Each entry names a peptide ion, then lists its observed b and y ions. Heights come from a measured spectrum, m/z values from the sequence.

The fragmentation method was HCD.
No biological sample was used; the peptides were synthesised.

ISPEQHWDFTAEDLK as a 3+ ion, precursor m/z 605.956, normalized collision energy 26
mz=147.113 int=4 <y1>;
mz=201.123 int=25 <b2>;
mz=260.197 int=17 <y2>;
mz=375.224 int=2 <y3>;
mz=504.266 int=2 <y4>;
mz=575.304 int=4 <y5>;
mz=631.296 int=2 <y10++>;
mz=676.351 int=5 <y6>;
mz=695.325 int=5 <y11++>;
mz=759.847 int=4 <y12++>;
mz=808.373 int=100 <y13++>;
mz=823.420 int=6 <y7>;
mz=851.889 int=30 <y14++>;
mz=938.447 int=6 <y8>;
mz=1124.526 int=4 <y9>;
mz=1261.585 int=2 <y10>

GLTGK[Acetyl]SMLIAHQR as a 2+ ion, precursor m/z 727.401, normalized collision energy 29
mz=171.113 int=9 <b2>;
mz=175.119 int=12 <y1>;
mz=272.160 int=11 <b3>;
mz=303.178 int=20 <y2>;
mz=329.182 int=14 <b4>;
mz=440.236 int=27 <y3>;
mz=499.287 int=9 <b5>;
mz=511.274 int=60 <y4>;
mz=563.313 int=12 <y9++>;
mz=591.824 int=36 <y10++>;
mz=624.358 int=44 <y5>;
mz=642.348 int=79 <y11++>;
mz=698.890 int=3 <y12++>;
mz=717.360 int=3 <b7>;
mz=737.442 int=32 <y6>;
mz=830.444 int=8 <b8>;
mz=868.482 int=37 <y7>;
mz=955.514 int=100 <y8>;
mz=1125.620 int=10 <y9>;
mz=1151.624 int=6 <b11>;
mz=1182.641 int=26 <y10>;
mz=1279.683 int=2 <b12>;
mz=1283.689 int=12 <y11>

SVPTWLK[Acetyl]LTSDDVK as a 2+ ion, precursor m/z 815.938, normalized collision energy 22
mz=147.113 int=2 <y1>;
mz=187.108 int=3 <b2>;
mz=246.181 int=2 <y2>;
mz=476.235 int=1 <y4>;
mz=563.267 int=3 <y5>;
mz=571.287 int=1 <b5>;
mz=623.838 int=1 <y10++>;
mz=664.315 int=4 <y6>;
mz=684.372 int=1 <b6>;
mz=722.888 int=100 <y12++>;
mz=777.399 int=4 <y7>;
mz=947.504 int=6 <y8>;
mz=1060.589 int=5 <y9>;
mz=1246.668 int=3 <y10>;
mz=1347.715 int=1 <y11>;
mz=1444.768 int=5 <y12>

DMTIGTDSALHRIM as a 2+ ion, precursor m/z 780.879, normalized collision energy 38
mz=150.058 int=3 <y1>;
mz=247.075 int=83 <b2>;
mz=263.142 int=3 <y2>;
mz=348.122 int=56 <b3>;
mz=414.231 int=3 <y7++>;
mz=419.243 int=26 <y3>;
mz=471.745 int=2 <y8++>;
mz=550.779 int=6 <y10++>;
mz=556.302 int=29 <y4>;
mz=669.386 int=15 <y5>;
mz=740.424 int=14 <y6>;
mz=827.456 int=61 <y7>;
mz=942.483 int=19 <y8>;
mz=1043.530 int=18 <y9>;
mz=1100.552 int=100 <y10>;
mz=1213.636 int=23 <y11>;
mz=1314.683 int=8 <y12>

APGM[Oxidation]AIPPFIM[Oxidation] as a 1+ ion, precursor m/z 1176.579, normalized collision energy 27
mz=373.154 int=3 <b4>;
mz=444.191 int=2 <b5>;
mz=523.258 int=2 <y4>;
mz=557.275 int=13 <b6>;
mz=620.311 int=100 <y5>;
mz=654.328 int=2 <b7>;
mz=733.395 int=3 <y6>;
mz=898.449 int=3 <b9>;
mz=1011.533 int=4 <b10>

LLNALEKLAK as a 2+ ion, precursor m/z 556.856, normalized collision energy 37
mz=147.113 int=42 <y1>;
mz=218.150 int=22 <y2>;
mz=227.175 int=60 <b2>;
mz=331.234 int=26 <y3>;
mz=341.218 int=30 <b3>;
mz=351.231 int=3 <y6++>;
mz=386.750 int=7 <y7++>;
mz=391.742 int=3 <b7++>;
mz=412.255 int=15 <b4>;
mz=443.771 int=21 <y8++>;
mz=459.329 int=35 <y4>;
mz=500.314 int=14 <y9++>;
mz=588.372 int=36 <y5>;
mz=654.382 int=4 <b6>;
mz=701.456 int=44 <y6>;
mz=772.493 int=47 <y7>;
mz=782.477 int=11 <b7>;
mz=886.536 int=100 <y8>;
mz=895.561 int=3 <b8>;
mz=999.620 int=14 <y9>

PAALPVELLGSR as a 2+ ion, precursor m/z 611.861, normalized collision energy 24
mz=169.097 int=9 <b2>;
mz=240.134 int=29 <b3>;
mz=319.172 int=2 <y3>;
mz=353.218 int=42 <b4>;
mz=432.257 int=1 <y4>;
mz=435.756 int=4 <y8++>;
mz=450.271 int=1 <b5>;
mz=492.298 int=2 <y9++>;
mz=545.341 int=2 <y5>;
mz=674.383 int=2 <y6>;
mz=773.452 int=2 <y7>;
mz=870.504 int=100 <y8>;
mz=904.550 int=1 <b9>;
mz=983.588 int=7 <y9>;
mz=1054.625 int=13 <y10>;
mz=1125.663 int=4 <y11>

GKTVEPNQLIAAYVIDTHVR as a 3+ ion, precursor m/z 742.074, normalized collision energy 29
mz=175.119 int=11 <y1>;
mz=186.124 int=27 <b2>;
mz=256.651 int=3 <y4++>;
mz=274.187 int=5 <y2>;
mz=287.171 int=5 <b3>;
mz=363.693 int=3 <b7++>;
mz=370.706 int=10 <y6++>;
mz=386.240 int=9 <b4>;
mz=411.246 int=8 <y3>;
mz=420.240 int=11 <y7++>;
mz=427.722 int=20 <b8++>;
mz=484.264 int=22 <b9++>;
mz=501.772 int=11 <y8++>;
mz=512.294 int=35 <y4>;
mz=515.282 int=25 <b5>;
mz=537.291 int=9 <y9++>;
mz=540.806 int=18 <b10++>;
mz=572.809 int=15 <y10++>;
mz=576.325 int=20 <b11++>;
mz=611.843 int=20 <b12++>;
mz=612.335 int=10 <b6>;
mz=627.321 int=54 <y5>;
mz=629.351 int=9 <y11++>;
mz=693.375 int=11 <b13++>;
mz=740.405 int=100 <y6>;
mz=742.909 int=44 <b14++>;
mz=799.451 int=4 <b15++>;
mz=839.473 int=70 <y7>;
mz=854.437 int=26 <b8>;
mz=855.470 int=36 <y15++>;
mz=856.965 int=3 <b16++>;
mz=919.992 int=7 <y16++>;
mz=967.521 int=33 <b9>;
mz=969.526 int=7 <y17++>;
mz=1002.537 int=62 <y8>;
mz=1020.050 int=3 <y18++>;
mz=1073.574 int=48 <y9>;
mz=1080.605 int=9 <b10>;
mz=1144.611 int=67 <y10>;
mz=1151.642 int=11 <b11>;
mz=1222.679 int=22 <b12>;
mz=1257.695 int=22 <y11>;
mz=1370.779 int=4 <y12>;
mz=1385.742 int=8 <b13>;
mz=1484.811 int=4 <b14>

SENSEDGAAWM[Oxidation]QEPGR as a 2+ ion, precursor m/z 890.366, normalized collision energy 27
mz=175.119 int=4 <y1>;
mz=217.082 int=15 <b2>;
mz=232.140 int=4 <y2>;
mz=329.193 int=100 <y3>;
mz=331.125 int=14 <b3>;
mz=418.157 int=9 <b4>;
mz=458.236 int=22 <y4>;
mz=547.199 int=6 <b5>;
mz=586.294 int=22 <y5>;
mz=662.226 int=9 <b6>;
mz=681.791 int=2 <y12++>;
mz=719.248 int=3 <b7>;
mz=725.307 int=3 <y13++>;
mz=733.330 int=39 <y6>;
mz=782.328 int=6 <y14++>;
mz=790.285 int=9 <b8>;
mz=861.322 int=10 <b9>;
mz=919.409 int=55 <y7>;
mz=990.446 int=57 <y8>;
mz=1047.401 int=6 <b10>;
mz=1061.483 int=12 <y9>;
mz=1118.505 int=33 <y10>;
mz=1194.437 int=3 <b11>;
mz=1233.532 int=36 <y11>;
mz=1322.495 int=3 <b12>;
mz=1362.574 int=12 <y12>;
mz=1449.606 int=9 <y13>;
mz=1451.538 int=9 <b13>;
mz=1563.649 int=2 <y14>

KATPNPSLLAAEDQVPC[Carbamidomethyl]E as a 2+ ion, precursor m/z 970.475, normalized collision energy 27
mz=308.091 int=12 <y2>;
mz=405.144 int=100 <y3>;
mz=504.212 int=3 <y4>;
mz=512.283 int=2 <b5>;
mz=532.809 int=1 <b11++>;
mz=654.843 int=1 <b13++>;
mz=718.873 int=1 <b14++>;
mz=768.407 int=2 <b15++>;
mz=809.452 int=3 <b8>;
mz=922.536 int=3 <b9>;
mz=993.573 int=3 <b10>;
mz=1064.610 int=2 <b11>;
mz=1193.652 int=1 <b12>;
mz=1535.806 int=7 <b15>

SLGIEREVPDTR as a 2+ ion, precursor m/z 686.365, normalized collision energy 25
mz=175.119 int=2 <y1>;
mz=276.167 int=100 <y2>;
mz=436.733 int=2 <y7++>;
mz=488.246 int=1 <y4>;
mz=587.315 int=1 <y5>;
mz=785.415 int=1 <b7>;
mz=884.484 int=2 <b8>;
mz=1096.563 int=63 <b10>

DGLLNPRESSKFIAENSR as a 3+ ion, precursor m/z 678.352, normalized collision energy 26
mz=286.140 int=75 <b3>;
mz=576.274 int=100 <y5>;
mz=672.849 int=75 <b12++>;
mz=689.358 int=75 <y6>;
mz=729.391 int=25 <b13++>;
mz=760.894 int=75 <y13++>;
mz=817.916 int=100 <y14++>;
mz=836.426 int=75 <y7>;
mz=874.458 int=75 <y15++>